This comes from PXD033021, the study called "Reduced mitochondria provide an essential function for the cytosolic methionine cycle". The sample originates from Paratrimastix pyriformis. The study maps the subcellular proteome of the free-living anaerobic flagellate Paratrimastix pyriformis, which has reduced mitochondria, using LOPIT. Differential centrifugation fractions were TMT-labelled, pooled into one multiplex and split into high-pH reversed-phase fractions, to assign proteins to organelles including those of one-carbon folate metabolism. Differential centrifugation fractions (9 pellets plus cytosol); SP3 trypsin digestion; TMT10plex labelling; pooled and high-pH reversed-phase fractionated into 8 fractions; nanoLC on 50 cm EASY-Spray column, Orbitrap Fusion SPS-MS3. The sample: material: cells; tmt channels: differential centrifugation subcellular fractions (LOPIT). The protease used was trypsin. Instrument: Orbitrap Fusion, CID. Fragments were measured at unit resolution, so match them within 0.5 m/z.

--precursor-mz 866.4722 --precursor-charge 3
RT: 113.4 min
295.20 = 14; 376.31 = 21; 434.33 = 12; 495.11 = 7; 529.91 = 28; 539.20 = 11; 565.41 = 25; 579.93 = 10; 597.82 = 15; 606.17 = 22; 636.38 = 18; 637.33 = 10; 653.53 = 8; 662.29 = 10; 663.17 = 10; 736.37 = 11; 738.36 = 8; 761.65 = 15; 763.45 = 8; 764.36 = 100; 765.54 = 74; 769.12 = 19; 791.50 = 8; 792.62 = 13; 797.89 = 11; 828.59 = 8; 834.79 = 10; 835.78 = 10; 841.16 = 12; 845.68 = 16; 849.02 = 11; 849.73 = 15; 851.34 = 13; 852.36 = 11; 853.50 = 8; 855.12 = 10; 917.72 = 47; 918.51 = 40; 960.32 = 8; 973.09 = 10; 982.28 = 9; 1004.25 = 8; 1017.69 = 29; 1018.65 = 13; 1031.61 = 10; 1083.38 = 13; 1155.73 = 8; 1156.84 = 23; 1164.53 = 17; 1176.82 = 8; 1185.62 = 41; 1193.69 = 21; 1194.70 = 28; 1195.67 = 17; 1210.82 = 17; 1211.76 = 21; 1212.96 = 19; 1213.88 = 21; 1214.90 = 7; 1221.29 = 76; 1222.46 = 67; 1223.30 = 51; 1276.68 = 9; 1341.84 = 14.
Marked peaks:
1210.82,y10
606.17,y10++
662.29,y11++ +L
761.65,y13++ +VV
579.93,y15+++ +QS
917.72,y16++ +P
434.33,b2 +(tmt)-GF
565.41,b3 +M
636.38,b4 +A
764.36,b5 +Q
792.62,b13++
738.36,y6-NH3
849.02,b14-H2O++
637.33,b4 isotope
Sequence: (tmt)-GFMAQPQSVVLPVMQQAQRPR (probable)
Modifications: a TMT 6/10/11-plex tag on the N-terminus | Calculated monoisotopic mass: 2596.3933 Da | Precursor mass error: +0.6 ppm | Explained intensity: 25% | Protein: Uncharacterized protein (PAPYR_5337, A0ABQ8UHU9) | Termini: one end was not made by the enzyme